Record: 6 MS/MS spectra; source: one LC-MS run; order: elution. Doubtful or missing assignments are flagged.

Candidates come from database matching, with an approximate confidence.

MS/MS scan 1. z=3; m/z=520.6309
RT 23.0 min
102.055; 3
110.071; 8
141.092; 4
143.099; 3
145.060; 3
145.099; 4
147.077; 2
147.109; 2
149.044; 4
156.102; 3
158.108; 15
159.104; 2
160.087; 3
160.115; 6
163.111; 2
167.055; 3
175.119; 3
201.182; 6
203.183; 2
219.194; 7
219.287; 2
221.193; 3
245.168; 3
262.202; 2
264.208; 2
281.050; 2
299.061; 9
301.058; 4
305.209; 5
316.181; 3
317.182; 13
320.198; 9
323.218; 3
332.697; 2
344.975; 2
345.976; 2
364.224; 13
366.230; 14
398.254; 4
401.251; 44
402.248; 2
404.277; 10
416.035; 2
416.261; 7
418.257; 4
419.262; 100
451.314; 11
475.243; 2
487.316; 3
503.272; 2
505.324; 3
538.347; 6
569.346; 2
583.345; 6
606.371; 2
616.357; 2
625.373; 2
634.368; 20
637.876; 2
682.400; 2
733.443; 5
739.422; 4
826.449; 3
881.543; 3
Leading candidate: (+304.21)-VTEVSGGSSK(+304.21) as its M+1 isotope
Confidence: high, 99%
Modified residues: an iTRAQ 8-plex tag on the N-terminus and an iTRAQ 8-plex tag on K10; Calculated monoisotopic mass: 1557.8824 Da; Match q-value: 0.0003; Stretches of unproven order: none
Assigned peaks:
634.368 → b3
451.314 → y1
404.277 → b1
538.347 → y2
305.209 → cleaved tag
733.443 → b4
739.422 → y5
826.449 → y6
487.316 → b2-H2O
505.324 → b2
102.055 → immonium E
625.373 → y3
682.400 → y4
616.357 → b3-H2O
332.697 → y4-H2O 2+
606.371 → a3

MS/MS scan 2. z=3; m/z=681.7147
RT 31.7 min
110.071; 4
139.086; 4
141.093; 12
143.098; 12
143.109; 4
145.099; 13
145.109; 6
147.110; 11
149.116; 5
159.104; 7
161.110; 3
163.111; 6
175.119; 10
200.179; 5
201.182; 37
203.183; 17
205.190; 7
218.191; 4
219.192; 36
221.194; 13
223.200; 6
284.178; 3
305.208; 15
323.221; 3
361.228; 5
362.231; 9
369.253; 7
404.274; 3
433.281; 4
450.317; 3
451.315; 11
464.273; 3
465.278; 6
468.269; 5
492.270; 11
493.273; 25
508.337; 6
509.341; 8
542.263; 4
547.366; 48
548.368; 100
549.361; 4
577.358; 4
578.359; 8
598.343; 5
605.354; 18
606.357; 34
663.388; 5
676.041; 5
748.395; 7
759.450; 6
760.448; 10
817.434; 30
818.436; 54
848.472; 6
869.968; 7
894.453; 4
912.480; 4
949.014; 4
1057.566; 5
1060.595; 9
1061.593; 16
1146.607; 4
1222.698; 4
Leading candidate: (+304.21)-K(+304.21)QTNDGQDLFIR
Confidence: very low, 30%
Other candidates: something unlisted - medium, 70%
Assigned peaks:
175.119 → y1
869.968 → b10-NH3 2+
369.253 → b1 2+
748.395 → b8 2+
848.472 → y7
598.343 → b5 2+
676.041 → p-NH3 3+
663.388 → y5

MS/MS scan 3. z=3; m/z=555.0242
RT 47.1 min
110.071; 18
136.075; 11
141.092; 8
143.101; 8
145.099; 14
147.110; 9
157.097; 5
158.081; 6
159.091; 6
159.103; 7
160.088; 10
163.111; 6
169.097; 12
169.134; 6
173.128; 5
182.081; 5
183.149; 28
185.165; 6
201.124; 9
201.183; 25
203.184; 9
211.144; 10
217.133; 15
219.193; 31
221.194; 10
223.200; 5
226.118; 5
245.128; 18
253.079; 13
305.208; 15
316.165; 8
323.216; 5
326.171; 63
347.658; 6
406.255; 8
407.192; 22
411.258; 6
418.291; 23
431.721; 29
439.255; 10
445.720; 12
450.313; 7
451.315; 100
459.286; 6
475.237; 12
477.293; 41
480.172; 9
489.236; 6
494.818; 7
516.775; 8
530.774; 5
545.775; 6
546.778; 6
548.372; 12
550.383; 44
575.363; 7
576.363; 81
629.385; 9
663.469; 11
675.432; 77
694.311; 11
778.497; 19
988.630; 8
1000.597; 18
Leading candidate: (+304.21)-TAVVPLDLVK(+304.21)
Confidence: high, 99%
Modified residues: an iTRAQ 8-plex tag on the N-terminus and an iTRAQ 8-plex tag on K10; Calculated monoisotopic mass: 1662.0541 Da; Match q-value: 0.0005; Stretches of unproven order: P5-L6
Assigned peaks:
451.315 → y1
576.363 → b3
675.432 → b4
326.171 → int PLD
550.383 → y2
477.293 → b2
183.149 → int PL-CO
778.497 → y4
1000.597 → b7
305.208 → cleaved tag
548.372 → a3
663.469 → y3
211.144 → int PL
439.255 → int PLDL
988.630 → y6
406.255 → b1
494.818 → y6 2+
459.286 → b2-H2O

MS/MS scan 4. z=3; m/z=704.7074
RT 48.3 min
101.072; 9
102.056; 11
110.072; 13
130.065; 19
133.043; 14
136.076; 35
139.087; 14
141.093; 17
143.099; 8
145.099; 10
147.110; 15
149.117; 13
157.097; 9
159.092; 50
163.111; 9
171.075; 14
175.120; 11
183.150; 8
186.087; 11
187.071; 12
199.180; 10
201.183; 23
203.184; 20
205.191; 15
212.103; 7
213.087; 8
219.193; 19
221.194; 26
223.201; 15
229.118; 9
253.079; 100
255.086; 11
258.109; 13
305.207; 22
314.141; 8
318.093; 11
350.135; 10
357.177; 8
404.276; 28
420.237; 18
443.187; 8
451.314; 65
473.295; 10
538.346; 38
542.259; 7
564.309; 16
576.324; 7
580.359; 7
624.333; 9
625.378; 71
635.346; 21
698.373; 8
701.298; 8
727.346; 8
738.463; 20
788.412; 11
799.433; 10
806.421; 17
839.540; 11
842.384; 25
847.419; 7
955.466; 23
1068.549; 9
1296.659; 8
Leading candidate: GQQEVLQEYGELISSK(+304.21)
Confidence: high, 99%
Modified residues: an iTRAQ 8-plex tag on K16; Calculated monoisotopic mass: 2111.1053 Da; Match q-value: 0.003; Stretches of unproven order: G1-Q2, L6-L12
Assigned peaks:
625.378 → y3
451.314 → y1
538.346 → y2
136.076 → immonium Y
738.463 → y4
186.087 → b2
102.056 → immonium E
350.135 → int EYG
101.072 → immonium Q
314.141 → b3
357.177 → int QEV
443.187 → b4
542.259 → b5

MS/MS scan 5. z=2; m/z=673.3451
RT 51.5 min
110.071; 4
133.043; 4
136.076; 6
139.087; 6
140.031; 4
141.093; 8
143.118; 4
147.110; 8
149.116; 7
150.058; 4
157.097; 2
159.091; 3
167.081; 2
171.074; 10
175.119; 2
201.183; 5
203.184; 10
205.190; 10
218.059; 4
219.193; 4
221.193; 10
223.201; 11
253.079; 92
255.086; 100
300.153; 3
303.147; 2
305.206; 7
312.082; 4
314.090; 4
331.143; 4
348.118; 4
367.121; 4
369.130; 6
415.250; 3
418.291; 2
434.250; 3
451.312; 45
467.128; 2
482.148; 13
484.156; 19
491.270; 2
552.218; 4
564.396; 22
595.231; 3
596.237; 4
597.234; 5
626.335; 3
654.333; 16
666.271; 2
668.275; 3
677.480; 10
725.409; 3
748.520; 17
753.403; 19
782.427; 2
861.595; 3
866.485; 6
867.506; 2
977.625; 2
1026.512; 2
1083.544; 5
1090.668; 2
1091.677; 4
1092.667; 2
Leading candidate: (+304.21)-EGYVIC(+57.02)GIM
Confidence: fairly high, 90%
Modified residues: an iTRAQ 8-plex tag on the N-terminus and carbamidomethylation on C6; Calculated monoisotopic mass: 1344.6724 Da; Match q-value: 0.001; Stretches of unproven order: none
Assigned peaks:
753.403 → b4
654.333 → b3
136.076 → immonium Y
866.485 → b5
1083.544 → b7
150.058 → y1
133.043 → immonium C(cam)
434.250 → b1
725.409 → a4
626.335 → a3
491.270 → b2
1026.512 → b6

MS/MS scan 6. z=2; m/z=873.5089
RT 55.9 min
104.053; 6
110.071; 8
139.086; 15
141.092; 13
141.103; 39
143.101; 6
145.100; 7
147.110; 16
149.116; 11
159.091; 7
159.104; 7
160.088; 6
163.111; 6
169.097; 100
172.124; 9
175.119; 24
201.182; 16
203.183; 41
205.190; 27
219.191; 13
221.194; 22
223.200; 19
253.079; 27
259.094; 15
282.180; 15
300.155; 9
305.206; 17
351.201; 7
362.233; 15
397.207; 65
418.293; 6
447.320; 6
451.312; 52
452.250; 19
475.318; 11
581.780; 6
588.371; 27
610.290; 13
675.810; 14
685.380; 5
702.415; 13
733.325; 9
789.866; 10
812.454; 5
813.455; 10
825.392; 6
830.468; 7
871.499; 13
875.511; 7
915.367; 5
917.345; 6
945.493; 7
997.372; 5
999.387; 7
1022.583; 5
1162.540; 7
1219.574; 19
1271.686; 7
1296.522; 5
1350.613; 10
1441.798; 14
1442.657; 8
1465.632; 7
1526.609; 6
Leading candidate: (+304.21)-GITALDLLNQLDR
Confidence: low, 45%
Other candidates: something unlisted - low, 55%
Assigned peaks:
175.119 → y1
362.233 → b1
871.499 → y7
475.318 → b2
875.511 → b6
1271.686 → y11
447.320 → a2

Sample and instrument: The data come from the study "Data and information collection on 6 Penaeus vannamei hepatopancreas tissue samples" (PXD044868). Sampled organism(s): Penaeus vannamei. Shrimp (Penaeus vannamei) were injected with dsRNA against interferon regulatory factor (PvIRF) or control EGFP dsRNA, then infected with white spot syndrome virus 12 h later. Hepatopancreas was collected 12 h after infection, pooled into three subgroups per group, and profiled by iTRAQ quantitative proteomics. Digest: trypsin. The peptides were measured on Q Exactive HF.